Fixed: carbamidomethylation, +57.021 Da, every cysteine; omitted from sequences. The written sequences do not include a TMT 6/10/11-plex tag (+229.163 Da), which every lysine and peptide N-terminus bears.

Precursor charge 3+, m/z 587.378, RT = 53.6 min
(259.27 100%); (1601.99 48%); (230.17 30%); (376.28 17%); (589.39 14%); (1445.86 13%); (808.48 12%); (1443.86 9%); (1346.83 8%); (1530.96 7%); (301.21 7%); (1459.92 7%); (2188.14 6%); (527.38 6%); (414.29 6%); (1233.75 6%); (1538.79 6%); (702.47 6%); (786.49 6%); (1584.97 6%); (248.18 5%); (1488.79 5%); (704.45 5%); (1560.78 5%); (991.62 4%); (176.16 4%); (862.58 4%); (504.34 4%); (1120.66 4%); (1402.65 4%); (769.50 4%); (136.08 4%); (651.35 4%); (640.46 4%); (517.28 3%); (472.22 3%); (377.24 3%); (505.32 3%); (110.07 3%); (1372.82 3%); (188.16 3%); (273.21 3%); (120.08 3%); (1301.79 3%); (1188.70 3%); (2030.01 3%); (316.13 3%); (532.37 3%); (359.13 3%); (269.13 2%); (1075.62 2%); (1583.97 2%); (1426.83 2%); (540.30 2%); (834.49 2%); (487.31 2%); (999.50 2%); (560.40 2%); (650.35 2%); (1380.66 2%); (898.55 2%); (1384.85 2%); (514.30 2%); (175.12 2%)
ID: AILLEEKEK - 99%
Modifications: only the fixed ones | Molecular formula: C72[13C]12H145N14[15N]3O22 | Monoisotopic mass: 1759.1064 Da | Share of listed intensity explained: 26% | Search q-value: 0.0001 | Source protein: Phosphoenolpyruvate-protein phosphotransferase (ptsI, P08838) | Protein positions: 404-412 | Order not shown by the fragments: none
Fragment matches: whole tag at 230.17, a1 at 273.21, b1 at 301.21, y1 at 376.28, b2 at 414.29, y2-18 at 487.31, y2 at 505.32, b3 at 527.38, b4 at 640.46, b5 at 769.50, y3 at 862.58, b6 at 898.55, y4 at 991.62, y5 at 1120.66, y6 at 1233.75, y7 at 1346.83, b8 at 1384.85, y8 at 1459.92

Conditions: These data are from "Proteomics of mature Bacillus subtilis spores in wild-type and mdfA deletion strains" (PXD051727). Biological source: Bacillus subtilis PY79. Conditions of this sample: strain: PY79; material: mature spores; extract: high pH reversed-phase peptide fraction; fraction: 4. Digestion: trypsin. Instrument: Orbitrap Fusion.